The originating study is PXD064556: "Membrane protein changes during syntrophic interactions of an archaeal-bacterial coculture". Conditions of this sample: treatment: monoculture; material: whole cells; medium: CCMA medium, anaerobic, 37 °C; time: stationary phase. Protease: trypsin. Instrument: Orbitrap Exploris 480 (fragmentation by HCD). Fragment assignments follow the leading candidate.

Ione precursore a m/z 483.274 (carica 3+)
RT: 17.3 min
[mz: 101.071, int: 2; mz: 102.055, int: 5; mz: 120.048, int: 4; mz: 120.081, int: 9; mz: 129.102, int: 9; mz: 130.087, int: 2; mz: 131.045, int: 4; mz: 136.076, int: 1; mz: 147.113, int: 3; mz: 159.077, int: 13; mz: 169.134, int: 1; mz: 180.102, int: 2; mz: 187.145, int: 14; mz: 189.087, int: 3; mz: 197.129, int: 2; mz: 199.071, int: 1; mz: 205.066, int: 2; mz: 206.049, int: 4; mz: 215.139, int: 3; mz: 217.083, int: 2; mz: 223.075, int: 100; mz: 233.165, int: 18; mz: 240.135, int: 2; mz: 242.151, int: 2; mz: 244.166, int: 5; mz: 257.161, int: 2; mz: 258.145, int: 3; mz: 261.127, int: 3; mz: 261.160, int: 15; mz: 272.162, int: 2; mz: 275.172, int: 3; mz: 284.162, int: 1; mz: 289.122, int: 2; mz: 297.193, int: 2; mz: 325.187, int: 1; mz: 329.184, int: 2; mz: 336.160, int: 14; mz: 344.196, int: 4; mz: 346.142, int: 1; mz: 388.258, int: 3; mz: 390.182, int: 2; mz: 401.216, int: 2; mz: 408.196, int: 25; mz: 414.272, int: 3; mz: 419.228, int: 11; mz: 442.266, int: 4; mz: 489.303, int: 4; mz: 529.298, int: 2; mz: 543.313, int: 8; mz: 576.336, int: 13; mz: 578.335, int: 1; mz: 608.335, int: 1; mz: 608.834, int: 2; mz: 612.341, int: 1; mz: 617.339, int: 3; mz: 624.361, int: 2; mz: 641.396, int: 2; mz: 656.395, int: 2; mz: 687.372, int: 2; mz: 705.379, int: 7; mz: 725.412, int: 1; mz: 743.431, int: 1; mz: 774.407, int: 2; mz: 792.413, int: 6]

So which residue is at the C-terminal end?
K, lysine.

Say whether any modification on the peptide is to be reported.
No.

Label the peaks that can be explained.
imm. Q 101.071, imm. E 102.055, y1-H2O+ 129.102, y1-NH3+ 130.087, y1+ 147.113, a2+ 187.145, b2-H2O+ 197.129, b2+ 215.139, y2-H2O+ 257.161, y2-NH3+ 258.145, b5++ 272.162, y2+ 275.172, internal-KAE 329.184, y3+ 388.258, b4+ 414.272, internal-IKAE 442.266, y4+ 489.303, b5+ 543.313, y5+ 576.336, y11-H2O++ 608.335, y11-H2O++ isotope 608.834, y11++ 617.339, b6+ 656.395, y6-H2O+ 687.372, y6+ 705.379, b7+ 743.431, y7-H2O+ 774.407, y7+ 792.413

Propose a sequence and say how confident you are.
TIKAELSESTLQK
Certainty: very high
Also possible: none